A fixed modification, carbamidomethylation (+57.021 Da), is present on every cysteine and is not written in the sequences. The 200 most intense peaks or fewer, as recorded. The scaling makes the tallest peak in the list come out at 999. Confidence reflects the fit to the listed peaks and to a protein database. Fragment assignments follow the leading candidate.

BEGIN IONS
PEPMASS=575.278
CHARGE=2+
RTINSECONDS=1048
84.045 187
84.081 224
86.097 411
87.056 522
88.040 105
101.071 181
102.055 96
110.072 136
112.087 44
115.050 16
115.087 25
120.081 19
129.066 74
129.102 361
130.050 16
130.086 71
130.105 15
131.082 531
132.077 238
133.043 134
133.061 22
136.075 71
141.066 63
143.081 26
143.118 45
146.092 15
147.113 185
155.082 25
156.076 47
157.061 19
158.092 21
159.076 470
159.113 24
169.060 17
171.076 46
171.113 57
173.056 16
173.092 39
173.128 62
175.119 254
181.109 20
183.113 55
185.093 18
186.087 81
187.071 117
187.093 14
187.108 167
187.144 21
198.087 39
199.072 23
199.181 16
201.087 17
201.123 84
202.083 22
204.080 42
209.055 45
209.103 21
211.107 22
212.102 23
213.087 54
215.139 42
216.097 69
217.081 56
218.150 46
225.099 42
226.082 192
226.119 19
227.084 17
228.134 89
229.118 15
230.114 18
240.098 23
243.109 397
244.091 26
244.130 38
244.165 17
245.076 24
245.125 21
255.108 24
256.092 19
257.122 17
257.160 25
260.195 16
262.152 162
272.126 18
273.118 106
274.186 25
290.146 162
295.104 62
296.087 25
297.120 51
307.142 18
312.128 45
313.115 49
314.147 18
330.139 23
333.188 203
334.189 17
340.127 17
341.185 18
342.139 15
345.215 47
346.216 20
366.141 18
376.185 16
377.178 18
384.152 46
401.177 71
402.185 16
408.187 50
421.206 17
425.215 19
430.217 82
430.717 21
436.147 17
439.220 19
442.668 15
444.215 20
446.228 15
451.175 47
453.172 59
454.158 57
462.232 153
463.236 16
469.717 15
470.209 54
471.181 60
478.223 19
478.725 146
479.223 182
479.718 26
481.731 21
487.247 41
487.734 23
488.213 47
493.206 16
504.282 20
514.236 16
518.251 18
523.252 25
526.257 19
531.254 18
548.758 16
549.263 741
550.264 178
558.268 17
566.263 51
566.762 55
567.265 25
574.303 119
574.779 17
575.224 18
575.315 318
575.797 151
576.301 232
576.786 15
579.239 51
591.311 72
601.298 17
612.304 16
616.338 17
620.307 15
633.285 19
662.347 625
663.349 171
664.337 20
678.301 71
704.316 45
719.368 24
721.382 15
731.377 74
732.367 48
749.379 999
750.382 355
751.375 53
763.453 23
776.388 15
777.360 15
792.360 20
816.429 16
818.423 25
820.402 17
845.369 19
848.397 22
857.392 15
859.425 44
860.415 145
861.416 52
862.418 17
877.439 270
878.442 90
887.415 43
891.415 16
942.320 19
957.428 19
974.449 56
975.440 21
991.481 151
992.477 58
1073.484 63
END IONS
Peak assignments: 175.119 (y1 +R); 262.152 (y2 +S); 333.188 (y3 +A); 462.232 (y4 +E); 549.263 (y5 +S); 662.347 (y6 +L); 749.379 (y7 +S); 877.439 (y8 +Q); 439.220 (y8(2+)); 991.481 (y9 +N); 159.076 (b2 +SA); 273.118 (b3 +N); 401.177 (b4 +Q); 488.213 (b5 +S); 601.298 (b6 +L); 975.440 (b10); 158.092 (y1-17); 444.215 (y4-18); 531.254 (y5-18); 731.377 (y7-18); 859.425 (y8-18); 860.415 (y8-17); 430.217 (y8-18(2+)); 974.449 (y9-17); 487.734 (y9-17(2+)); 523.252 (y10-17(2+)); 141.066 (b2-18); 255.108 (b3-18); 256.092 (b3-17); 384.152 (b4-17); 471.181 (b5-17); 957.428 (b10-18); 131.082 (a2); 245.125 (a3); 566.762 (precursor-17(2+)); 173.092 (internal-EA-28); 173.128 (internal-SL-28); 183.113 (internal-SL-18); 186.087 (internal-AN); 198.087 (internal-QS-18); 199.072 (internal-SE-18); 201.087 (internal-EA); 201.123 (internal-SL); 216.097 (internal-QS); 217.081 (internal-SE); 243.109 (internal-NQ); 312.128 (internal-NQS-18); 314.147 (internal-ANQ); 330.139 (internal-NQS); 84.045 (immonium E-18); 86.097 (immonium L/I); 87.056 (immonium N); 101.071 (immonium Q); 102.055 (immonium E); 112.087 (immonium R-17); 187.093 (internal-AN iso1); 334.189 (y3 iso1); 430.717 (y8-18(2+) iso1); 463.236 (y4 iso1); 550.264 (y5 iso1); 567.265 (precursor-17(2+) iso1); 663.349 (y6 iso1); 750.382 (y7 iso1); 861.416 (y8-17 iso1); 862.418 (y8-17 iso2); 878.442 (y8 iso1); 992.477 (y9 iso1)
Interpretation: SANQSLSEASR
Confidence in the match: 99%
Formula: C44H76N16O20 | Calculated monoisotopic mass: 1148.5422 Da | Explained intensity: 58% | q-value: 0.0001 | From protein: Ankyrin repeat protein 1 (GL50803_0017586, A8B4Q7) | Position in protein: 259-269 | Organism: Giardia intestinalis | Precursor neutral mass: 1148.541 Da

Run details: The sample under study is from Giardia lamblia ATCC 50803. Conditions of this sample: material: trophozoite cells; medium: TYI-S-33; strain: WB-C6; genotype: parental, metronidazole sensitive. Digestion was done with trypsin. Fragment spectra were generated by HCD and measured on Q Exactive Plus.